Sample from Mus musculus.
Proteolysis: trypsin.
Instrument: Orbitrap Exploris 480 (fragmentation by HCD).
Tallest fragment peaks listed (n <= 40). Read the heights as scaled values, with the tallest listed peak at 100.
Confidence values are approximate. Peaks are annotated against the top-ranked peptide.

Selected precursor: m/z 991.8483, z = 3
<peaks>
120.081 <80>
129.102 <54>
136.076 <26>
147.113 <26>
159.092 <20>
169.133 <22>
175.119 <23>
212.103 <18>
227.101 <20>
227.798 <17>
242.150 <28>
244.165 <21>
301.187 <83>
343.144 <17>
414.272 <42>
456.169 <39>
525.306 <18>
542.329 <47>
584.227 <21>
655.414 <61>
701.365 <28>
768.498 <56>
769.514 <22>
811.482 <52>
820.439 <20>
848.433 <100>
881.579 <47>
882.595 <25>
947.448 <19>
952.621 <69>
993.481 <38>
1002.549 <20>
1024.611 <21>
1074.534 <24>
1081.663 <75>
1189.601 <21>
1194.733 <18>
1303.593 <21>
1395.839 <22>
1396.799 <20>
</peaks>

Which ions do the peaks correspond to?
m/z 147.11: y1
m/z 244.17: y2
m/z 301.19: y3
m/z 414.27: y4
m/z 542.33: y5
m/z 655.41: y6
m/z 768.50: y7
m/z 881.58: y8
m/z 952.62: y9
m/z 1081.66: y10
m/z 1194.73: y11
m/z 701.37: b6
m/z 848.43: b7
m/z 1074.53: b9
m/z 1303.59: b11
m/z 129.10: y1-18
m/z 525.31: y5-17
m/z 820.44: a7
m/z 227.10: internal PE
m/z 242.15: internal IQ
m/z 456.17: internal PEND
m/z 584.23: internal PENDQ
m/z 120.08: imm. F

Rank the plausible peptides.
KLGLC(cam)EFPENDQFSNLEALLIQIGPK (confident)

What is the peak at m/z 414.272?
The peak at m/z 414.272 is assigned to y4, which represents the last 4 residues (IGPK), charge 1+.

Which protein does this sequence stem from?
DNA mismatch repair protein Msh2 (Msh2, P43247), residues 172 to 197.

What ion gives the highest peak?
m/z: 848.433 | Ion: b7 | Description: the first 7 residues (KLGLCEF), charge 1+

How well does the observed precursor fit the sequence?
Calculated m/z: 991.8512; error: -2.9 ppm.